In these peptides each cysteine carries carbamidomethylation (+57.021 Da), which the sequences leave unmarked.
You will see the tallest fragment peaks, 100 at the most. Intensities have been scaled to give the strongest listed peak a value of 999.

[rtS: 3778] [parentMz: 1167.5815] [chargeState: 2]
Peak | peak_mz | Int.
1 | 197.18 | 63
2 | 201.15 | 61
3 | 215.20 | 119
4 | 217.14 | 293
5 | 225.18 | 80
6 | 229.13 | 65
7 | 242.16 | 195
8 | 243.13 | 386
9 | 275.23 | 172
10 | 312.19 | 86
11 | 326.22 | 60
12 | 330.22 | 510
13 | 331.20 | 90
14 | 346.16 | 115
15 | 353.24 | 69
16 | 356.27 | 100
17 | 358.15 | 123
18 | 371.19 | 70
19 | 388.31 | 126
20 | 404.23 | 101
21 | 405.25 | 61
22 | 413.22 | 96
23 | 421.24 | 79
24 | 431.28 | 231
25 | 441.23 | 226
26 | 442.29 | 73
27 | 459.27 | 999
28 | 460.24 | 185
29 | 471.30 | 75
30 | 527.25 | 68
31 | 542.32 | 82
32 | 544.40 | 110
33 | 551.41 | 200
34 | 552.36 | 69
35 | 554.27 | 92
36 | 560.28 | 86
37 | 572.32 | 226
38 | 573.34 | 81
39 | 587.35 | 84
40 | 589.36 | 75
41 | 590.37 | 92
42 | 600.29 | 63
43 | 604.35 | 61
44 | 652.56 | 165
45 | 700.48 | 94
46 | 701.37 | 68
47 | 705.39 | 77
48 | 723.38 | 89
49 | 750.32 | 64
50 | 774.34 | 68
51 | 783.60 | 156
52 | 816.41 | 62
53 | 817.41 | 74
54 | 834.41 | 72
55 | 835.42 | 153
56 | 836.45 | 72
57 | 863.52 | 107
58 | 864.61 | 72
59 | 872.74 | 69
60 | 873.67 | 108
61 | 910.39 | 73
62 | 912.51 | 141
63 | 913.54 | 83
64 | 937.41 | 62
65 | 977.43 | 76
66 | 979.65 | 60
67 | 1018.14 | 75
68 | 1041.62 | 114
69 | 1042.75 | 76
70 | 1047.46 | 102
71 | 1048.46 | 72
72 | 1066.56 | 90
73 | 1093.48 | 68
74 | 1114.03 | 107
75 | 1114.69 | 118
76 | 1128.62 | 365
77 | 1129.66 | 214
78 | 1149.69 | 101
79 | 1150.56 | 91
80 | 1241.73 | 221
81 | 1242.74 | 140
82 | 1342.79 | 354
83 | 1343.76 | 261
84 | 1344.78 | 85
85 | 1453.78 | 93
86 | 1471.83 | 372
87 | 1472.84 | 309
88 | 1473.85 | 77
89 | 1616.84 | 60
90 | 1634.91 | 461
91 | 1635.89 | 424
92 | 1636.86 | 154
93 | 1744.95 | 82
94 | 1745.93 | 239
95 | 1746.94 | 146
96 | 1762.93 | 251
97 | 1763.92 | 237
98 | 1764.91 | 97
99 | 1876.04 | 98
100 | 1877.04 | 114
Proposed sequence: TDLEIQYETLSEEMTYLKK, almost certain, 99%
Modified residues: none | Molecular formula: C103H164N22O37S | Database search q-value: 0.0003 | Precursor neutral mass: 2333.148 Da | Residues whose order the peaks leave open: T1-D2
Peaks accounted for: b2 (217.14), y2 (275.23), b3-H2O (312.19), b3 (330.22), y3 (388.31), a4 (431.28), b4-H2O (441.23), b4 (459.27), b4 isotope (460.24), a5 (544.40), y4 (551.41), y4 isotope (552.36), b5-H2O (554.27), b5 (572.32), b5 isotope (573.34), y5 (652.56), b6 (700.48), y6 (783.60), a7 (835.42), b7 (863.52), b7 isotope (864.61), y7 (912.51), y7 isotope (913.54), y8 (1041.62), y8 isotope (1042.75), b9 (1093.48), y9 (1128.62), y9 isotope (1129.66), y10 (1241.73), y10 isotope (1242.74), y11 (1342.79), y11 isotope (1343.76), y12-H2O (1453.78), y12 (1471.83), y12 isotope (1472.84), y13-H2O (1616.84), y13 (1634.91), y13 isotope (1635.89), y14-H2O (1744.95), y14-NH3 (1745.93), y14-NH3 isotope (1746.94), y14 (1762.93), y14 isotope (1763.92), y15 (1876.04), y15 isotope (1877.04)

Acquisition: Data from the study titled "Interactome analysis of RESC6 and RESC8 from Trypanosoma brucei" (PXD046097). Sample: Trypanosoma brucei. The sample: strain: procyclic form 29-13; material: mitochondrial extract; extract: streptavidin pulldown of biotinylated proteins; genotype: RESC8-TurboID, RESC14 RNAi. Proteins were digested with trypsin. The mass spectrometer used was Orbitrap Fusion Lumos, with HCD as the fragmentation method. MS2 resolution: low (0.5 m/z tolerance).